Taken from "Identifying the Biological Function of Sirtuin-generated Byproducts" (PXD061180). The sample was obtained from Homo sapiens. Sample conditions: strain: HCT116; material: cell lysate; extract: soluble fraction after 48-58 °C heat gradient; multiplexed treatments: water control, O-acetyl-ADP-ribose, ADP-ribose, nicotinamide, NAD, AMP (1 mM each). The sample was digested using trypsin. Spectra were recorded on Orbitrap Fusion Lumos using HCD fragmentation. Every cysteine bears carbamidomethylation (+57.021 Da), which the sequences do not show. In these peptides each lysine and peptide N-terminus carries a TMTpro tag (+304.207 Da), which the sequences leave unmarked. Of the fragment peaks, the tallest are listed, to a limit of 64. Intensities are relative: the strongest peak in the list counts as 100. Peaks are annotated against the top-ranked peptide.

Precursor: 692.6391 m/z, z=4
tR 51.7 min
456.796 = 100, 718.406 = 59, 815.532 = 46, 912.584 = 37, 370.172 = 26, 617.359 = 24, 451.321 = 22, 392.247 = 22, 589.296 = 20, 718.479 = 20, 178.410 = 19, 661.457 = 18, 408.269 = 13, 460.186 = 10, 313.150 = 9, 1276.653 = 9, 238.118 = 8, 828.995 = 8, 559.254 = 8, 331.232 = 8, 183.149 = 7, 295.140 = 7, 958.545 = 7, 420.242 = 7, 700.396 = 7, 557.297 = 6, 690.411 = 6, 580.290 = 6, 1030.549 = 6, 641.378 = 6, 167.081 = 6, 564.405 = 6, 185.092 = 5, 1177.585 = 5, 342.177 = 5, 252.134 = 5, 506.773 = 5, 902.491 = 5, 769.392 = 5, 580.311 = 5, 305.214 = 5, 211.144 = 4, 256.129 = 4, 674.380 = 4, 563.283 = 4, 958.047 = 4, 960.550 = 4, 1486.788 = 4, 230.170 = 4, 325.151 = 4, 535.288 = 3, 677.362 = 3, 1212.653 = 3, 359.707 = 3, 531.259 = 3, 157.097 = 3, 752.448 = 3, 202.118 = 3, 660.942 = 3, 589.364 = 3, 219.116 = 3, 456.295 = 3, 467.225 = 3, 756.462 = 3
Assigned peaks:
int. PS-CO: 157.097
int. PS-H2O: 167.081
int. PL-CO: 183.149
int. PS: 185.092
int. PL: 211.144
int. PSA-H2O: 238.118
int. PPG: 252.134
int. PSA: 256.129
int. PSQ-H2O: 295.140
intact tag: 305.214
int. PSQ: 313.150
y3²⁺: 331.232
int. PSAN: 370.172
b1: 392.247
y5²⁺: 408.269
y1: 451.321
y6²⁺: 456.796
int. PSQM(+15.99): 460.186
int. PSANP: 467.225
int. PSQM(+15.99)V: 559.254
y2: 564.405
int. PLPSAN: 580.311
a3: 589.364
b3: 617.359
y10²⁺: 641.378
y3: 661.457
a4: 690.411
b4-H2O: 700.396
b4: 718.406
y4: 718.479
y5: 815.532
b6: 902.491
y6: 912.584
b7: 1030.549
b8: 1177.585
b9-CH4SO: 1212.653
b9: 1276.653
b11: 1486.788
Top candidate: SPQTPSQM(+15.99)VPLPSANPPGPLK 99%
Elemental formula: C111[13C]14H205N27[15N]4O36S
Theoretical neutral mass: 2766.5235 Da
Mass error: +1.4 ppm
Explained intensity: 79%
Bond coverage: 14 of 20
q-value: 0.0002
Protein match: B-cell CLL/lymphoma 9-like protein (BCL9L, Q86UU0)